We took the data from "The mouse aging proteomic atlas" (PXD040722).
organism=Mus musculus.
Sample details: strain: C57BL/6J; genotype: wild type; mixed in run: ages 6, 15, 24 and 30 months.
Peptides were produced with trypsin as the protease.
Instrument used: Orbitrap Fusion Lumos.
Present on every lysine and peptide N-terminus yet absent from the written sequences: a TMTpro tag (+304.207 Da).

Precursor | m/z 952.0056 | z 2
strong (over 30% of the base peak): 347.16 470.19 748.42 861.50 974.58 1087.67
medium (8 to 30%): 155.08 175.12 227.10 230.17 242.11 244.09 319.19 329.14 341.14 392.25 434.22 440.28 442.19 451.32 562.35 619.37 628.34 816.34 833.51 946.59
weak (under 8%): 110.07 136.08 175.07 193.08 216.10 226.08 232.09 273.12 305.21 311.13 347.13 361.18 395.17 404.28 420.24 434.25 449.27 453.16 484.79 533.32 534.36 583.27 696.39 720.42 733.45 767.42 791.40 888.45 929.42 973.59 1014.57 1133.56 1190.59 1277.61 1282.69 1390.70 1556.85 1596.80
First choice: SGLGELILPENEPGSS - secure
PTMs: only the fixed ones
Molecular formula: C76[13C]7H136N18[15N]2O30
Monoisotopic mass: 1901.9907 Da
Matched intensity: 73%
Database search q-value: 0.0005
Source protein: Fumarate hydratase, mitochondrial (Fh, P97807)
Residues: 348-363
Species: Mus musculus
Termini: one end was not made by the enzyme
Order taken from the database: P9-E12, P13-G14
Marked peaks:
* 193.08 = y2 +SS
* 347.16 = y4 +PG
* 816.34 = y8
* 929.42 = y9 +L
* 392.25 = b1 +S
* 449.27 = b2 +G
* 562.35 = b3 +L
* 619.37 = b4 +G
* 748.42 = b5 +E
* 861.50 = b6 +L
* 974.58 = b7 +I
* 1087.67 = b8 +L
* 1556.85 = b12
* 175.07 = y2-H2O
* 232.09 = y3-H2O
* 329.14 = y4-H2O
* 534.36 = a3
* 720.42 = a5
* 833.51 = a6
* 946.59 = a7
* 155.08 = PG internal
* 216.10 = EN-CO internal
* 226.08 = EN-H2O internal
* 227.10 = PE internal
* 242.11 = PGS internal
* 244.09 = EN internal
* 341.14 = PEN internal
* 470.19 = PENE internal
* 305.21 = intact tag